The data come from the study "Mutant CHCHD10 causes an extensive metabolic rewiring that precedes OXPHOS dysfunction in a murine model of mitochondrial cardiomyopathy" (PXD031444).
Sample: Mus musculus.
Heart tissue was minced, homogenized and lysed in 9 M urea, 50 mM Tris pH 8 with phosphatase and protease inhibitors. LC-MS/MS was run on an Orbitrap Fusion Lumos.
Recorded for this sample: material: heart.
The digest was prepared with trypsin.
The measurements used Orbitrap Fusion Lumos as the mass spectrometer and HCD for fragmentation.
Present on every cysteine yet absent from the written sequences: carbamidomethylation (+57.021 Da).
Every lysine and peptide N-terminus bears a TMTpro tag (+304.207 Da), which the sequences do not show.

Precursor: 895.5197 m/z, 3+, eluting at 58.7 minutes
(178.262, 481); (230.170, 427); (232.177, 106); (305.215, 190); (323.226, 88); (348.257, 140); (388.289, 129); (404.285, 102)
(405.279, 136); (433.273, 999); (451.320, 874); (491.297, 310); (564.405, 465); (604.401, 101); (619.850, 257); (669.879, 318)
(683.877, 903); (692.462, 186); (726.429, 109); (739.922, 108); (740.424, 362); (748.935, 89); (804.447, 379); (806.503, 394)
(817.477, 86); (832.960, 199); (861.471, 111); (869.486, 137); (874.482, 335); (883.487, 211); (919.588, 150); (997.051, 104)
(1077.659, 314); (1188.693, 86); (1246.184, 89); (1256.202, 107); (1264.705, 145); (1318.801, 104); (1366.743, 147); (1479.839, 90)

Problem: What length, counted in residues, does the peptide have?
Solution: The peptide has 15 residues.

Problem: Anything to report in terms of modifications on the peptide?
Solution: No, there is none to report.

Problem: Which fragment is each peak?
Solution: y1 +K at 451.320, y2 +L at 564.405, y3 +Q at 692.462, y4 +N at 806.503, y5 +I at 919.588, y7 +GT at 1077.659, y9 +LQ at 1318.801, b3++ +EKD at 491.297, b5++ +EQ at 619.850, b6 +Q at 1366.743, b6++ at 683.877, b7 +L at 1479.839, b7++ at 740.424, b8++ +Q at 804.447, b9++ +G at 832.960, b10++ +T at 883.487, b12++ +IN at 997.051, y8-NH3 at 1188.693, b10-H2O++ at 874.482, cleaved tag at 305.215

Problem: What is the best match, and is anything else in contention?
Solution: EKDEQQLQGTINQLK - 0.99

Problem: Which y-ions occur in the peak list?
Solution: y1, y2, y3, y4, y5, y7 and y9.

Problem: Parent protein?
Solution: Early endosome antigen 1 (Eea1, Q8BL66), residues 951 to 965.

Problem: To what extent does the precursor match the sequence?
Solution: The theoretical value, m/z 895.5182, yields a relative error of +1.7 ppm.

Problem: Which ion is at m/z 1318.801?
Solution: m/z 1318.801, ion y9, the last 9 residues (LQGTINQLK), charge 1+.